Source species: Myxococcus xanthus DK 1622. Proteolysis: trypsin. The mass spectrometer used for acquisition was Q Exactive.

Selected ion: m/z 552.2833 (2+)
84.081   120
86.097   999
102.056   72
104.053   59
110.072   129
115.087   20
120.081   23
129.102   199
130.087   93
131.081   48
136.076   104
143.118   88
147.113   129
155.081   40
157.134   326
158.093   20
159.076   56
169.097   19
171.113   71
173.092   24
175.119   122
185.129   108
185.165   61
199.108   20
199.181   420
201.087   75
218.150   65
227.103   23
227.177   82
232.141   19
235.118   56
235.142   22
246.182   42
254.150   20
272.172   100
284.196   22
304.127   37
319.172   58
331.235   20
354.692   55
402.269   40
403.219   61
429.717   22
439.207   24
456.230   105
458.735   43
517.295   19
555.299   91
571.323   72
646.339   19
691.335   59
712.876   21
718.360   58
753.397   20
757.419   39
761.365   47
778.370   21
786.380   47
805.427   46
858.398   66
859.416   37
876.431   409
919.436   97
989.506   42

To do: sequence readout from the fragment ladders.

Precursor neutral mass is 1102.552 Da (m/z 552.2833, charge state 2+).

y series, C-terminal residue first, counted from water plus a proton (19.018):
y1 147.113: +128.095 = K
y2 218.150: +71.037 = A
y3 331.235: +113.085 = L/I
y4 402.269: +71.034 = A
y5 517.295: +115.026 = D
y6 646.339: +129.044 = E
y7 761.365: +115.026 = D
y9 919.436: +158.071 = tentatively A + S, or G + T, order unknown
Whole peptide (MH+) minus the last y ion: 184.12 = tentatively A + L/I, order unknown

Sequence with mass gaps: [gap 184.12][gap 158.071]DEDALAK. Mass does not tell L from I, so L stands for either.

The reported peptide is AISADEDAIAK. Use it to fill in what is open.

AI weighs 184.121, for the gap of 184.12.
SA weighs 158.069, for the gap of 158.071.
The whole peptide comes to 1102.551 Da, against 1102.552 measured.

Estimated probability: 0.99
Assignments:
| m/z | ion |
|---|---|
| 147.113 | y(1) |
| 218.150 | y(2) |
| 331.235 | y(3) |
| 402.269 | y(4) |
| 517.295 | y(5) |
| 646.339 | y(6) |
| 761.365 | y(7) |
| 919.436 | y(9) |
| 185.129 | b(2) |
| 129.102 | y(1)-H2O |
| 130.087 | y(1)-NH3 |
| 254.150 | b(3)-H2O |
| 157.134 | a(2) |
| 84.081 | Imm-K-NH3 |
| 86.097 | Imm-L/I |
| 102.056 | Imm-E |